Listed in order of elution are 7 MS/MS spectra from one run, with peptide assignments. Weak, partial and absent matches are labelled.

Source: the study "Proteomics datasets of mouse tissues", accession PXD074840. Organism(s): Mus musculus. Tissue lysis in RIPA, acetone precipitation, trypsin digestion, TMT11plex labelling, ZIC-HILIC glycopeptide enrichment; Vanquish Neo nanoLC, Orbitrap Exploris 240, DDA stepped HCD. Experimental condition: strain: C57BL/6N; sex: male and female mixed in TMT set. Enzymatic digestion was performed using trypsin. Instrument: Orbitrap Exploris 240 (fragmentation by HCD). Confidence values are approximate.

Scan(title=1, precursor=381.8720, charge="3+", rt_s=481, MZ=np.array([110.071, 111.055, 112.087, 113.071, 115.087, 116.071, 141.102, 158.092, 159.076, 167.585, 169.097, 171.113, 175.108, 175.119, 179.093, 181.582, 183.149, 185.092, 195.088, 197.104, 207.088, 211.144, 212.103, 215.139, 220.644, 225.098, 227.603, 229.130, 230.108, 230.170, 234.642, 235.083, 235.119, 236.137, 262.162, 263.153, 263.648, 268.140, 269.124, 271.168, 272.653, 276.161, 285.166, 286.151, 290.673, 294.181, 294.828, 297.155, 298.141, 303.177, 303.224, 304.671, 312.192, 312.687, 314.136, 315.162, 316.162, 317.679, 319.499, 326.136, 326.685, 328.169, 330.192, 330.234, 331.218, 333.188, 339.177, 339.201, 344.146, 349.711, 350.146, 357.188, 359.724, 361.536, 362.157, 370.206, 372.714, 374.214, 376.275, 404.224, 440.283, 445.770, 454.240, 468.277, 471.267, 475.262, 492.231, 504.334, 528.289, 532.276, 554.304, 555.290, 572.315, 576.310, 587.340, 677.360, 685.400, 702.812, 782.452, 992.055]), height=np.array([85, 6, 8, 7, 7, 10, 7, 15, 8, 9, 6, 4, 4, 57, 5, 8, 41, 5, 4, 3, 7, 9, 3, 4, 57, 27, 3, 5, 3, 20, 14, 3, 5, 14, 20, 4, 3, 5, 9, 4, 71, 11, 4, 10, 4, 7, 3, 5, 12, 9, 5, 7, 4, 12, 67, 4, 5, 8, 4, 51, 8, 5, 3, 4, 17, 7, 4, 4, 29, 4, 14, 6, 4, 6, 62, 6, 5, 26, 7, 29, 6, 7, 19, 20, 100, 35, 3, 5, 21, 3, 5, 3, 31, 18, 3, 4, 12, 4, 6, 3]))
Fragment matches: no assignments
Peptide call: not identified
Some peaks fit a peptide that may have been co-isolated: (tmt)-THTTAASAR (3+, m/z 382.21): y1 = 175.119, y3 = 333.188, y4 = 404.224, b2 = 468.277, y5 = 475.262, y6 = 576.310, y7 = 677.360

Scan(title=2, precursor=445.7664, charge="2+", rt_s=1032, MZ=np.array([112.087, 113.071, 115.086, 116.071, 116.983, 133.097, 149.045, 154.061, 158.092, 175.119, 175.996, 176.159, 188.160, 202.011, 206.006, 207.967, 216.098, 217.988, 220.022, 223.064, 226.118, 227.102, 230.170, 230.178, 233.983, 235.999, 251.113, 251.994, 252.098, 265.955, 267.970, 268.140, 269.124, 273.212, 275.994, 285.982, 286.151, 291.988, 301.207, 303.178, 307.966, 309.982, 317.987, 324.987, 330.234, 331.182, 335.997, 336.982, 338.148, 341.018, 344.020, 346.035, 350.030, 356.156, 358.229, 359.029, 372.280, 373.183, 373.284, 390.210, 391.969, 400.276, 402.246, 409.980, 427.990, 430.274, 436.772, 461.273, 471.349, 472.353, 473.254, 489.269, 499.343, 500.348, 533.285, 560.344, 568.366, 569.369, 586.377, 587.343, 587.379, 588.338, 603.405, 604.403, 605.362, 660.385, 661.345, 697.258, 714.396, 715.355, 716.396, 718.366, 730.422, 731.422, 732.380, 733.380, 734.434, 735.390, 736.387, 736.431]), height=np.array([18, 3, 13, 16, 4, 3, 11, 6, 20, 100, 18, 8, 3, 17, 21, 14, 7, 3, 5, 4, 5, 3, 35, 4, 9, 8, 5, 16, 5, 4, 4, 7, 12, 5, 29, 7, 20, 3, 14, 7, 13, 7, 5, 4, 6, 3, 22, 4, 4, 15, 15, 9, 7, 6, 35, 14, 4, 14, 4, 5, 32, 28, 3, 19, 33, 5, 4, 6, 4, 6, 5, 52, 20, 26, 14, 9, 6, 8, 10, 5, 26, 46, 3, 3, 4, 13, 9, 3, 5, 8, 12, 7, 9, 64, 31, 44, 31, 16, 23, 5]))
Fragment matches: no assignments
Peptide call: no reliable match

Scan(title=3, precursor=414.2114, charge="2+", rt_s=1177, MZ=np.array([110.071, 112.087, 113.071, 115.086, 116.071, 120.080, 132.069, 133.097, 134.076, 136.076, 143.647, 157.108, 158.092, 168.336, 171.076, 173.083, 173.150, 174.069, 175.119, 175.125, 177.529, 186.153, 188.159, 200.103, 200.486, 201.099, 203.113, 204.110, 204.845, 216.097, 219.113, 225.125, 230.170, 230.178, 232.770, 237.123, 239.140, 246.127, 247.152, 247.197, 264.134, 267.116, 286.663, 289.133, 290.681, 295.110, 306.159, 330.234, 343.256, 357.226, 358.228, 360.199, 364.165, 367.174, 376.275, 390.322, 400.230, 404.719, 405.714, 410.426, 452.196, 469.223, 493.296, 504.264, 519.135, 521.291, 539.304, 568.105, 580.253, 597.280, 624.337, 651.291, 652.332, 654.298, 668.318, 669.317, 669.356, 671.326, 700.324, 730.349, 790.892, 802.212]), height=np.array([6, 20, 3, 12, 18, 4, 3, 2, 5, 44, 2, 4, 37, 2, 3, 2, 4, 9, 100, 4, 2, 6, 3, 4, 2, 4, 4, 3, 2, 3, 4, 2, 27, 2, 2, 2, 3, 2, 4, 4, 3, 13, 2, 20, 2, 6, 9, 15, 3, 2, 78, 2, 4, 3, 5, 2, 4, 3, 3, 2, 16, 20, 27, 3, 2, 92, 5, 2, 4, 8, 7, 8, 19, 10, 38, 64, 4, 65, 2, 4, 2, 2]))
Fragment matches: no assignments
Peptide call: unidentified

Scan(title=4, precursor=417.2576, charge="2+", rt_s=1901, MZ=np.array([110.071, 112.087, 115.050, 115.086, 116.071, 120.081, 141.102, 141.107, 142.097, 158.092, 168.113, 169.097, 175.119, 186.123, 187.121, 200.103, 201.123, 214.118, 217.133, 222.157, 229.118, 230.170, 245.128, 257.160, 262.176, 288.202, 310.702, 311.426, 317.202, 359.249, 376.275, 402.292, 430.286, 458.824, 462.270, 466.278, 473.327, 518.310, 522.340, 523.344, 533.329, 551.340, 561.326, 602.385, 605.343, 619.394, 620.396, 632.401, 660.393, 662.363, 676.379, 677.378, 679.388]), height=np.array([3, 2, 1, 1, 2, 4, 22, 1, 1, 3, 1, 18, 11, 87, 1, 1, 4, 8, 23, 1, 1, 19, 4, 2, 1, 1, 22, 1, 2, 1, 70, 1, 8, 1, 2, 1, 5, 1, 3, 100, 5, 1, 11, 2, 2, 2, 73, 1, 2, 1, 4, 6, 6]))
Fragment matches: no assignments
Peptide call: no reliable match

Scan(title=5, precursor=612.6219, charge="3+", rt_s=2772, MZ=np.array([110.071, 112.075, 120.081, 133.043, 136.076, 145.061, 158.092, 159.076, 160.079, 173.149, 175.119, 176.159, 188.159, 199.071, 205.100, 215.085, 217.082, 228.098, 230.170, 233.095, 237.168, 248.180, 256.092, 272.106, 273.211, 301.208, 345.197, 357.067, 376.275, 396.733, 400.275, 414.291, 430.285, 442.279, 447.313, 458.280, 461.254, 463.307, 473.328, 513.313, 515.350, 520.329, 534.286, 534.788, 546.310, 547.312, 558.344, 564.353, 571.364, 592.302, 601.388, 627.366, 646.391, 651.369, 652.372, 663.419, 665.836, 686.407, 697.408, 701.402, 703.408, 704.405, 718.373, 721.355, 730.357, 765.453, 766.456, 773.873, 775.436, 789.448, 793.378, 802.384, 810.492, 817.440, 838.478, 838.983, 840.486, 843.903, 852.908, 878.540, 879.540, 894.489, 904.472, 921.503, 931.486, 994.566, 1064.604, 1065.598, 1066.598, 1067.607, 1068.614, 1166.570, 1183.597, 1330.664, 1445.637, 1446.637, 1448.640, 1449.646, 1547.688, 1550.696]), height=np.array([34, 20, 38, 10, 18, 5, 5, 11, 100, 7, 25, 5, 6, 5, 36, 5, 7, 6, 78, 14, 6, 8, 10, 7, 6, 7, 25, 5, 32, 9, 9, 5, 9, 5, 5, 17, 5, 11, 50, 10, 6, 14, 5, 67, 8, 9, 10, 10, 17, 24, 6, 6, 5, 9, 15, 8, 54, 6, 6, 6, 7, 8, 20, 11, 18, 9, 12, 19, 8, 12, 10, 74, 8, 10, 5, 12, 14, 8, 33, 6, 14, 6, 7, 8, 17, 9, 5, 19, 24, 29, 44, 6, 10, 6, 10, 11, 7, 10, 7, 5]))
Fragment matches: no assignments
Peptide call: unknown

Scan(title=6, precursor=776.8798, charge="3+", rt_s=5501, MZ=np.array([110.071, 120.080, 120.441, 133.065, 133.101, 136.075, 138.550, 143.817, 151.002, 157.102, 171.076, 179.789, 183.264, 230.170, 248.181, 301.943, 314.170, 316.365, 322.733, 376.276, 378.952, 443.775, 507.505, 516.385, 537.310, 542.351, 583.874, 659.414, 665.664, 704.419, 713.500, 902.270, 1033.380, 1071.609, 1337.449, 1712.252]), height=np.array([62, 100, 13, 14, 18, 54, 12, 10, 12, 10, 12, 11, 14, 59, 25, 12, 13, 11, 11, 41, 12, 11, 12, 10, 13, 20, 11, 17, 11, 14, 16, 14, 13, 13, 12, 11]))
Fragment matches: no assignments
Peptide call: unidentified

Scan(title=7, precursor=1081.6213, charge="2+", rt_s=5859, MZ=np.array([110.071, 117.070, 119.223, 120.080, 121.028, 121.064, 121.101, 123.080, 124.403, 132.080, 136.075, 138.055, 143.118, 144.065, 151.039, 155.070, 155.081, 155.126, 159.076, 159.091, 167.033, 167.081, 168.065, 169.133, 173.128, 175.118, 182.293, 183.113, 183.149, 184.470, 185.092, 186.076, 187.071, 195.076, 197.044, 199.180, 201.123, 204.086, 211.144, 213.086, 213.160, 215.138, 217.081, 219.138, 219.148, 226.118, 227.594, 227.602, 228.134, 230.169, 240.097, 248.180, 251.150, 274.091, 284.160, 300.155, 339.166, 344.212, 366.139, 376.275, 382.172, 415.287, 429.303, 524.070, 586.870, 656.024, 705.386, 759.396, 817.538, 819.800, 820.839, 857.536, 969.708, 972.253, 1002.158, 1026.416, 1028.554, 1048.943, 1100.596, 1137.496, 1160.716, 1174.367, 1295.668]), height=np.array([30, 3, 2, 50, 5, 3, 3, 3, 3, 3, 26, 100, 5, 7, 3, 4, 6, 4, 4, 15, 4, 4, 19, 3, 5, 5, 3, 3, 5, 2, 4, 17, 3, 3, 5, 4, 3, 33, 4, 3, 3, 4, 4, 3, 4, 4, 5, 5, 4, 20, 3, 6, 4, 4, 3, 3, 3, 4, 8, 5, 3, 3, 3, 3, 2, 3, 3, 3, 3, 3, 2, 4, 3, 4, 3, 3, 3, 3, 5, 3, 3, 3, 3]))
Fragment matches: no assignments
Peptide call: unassigned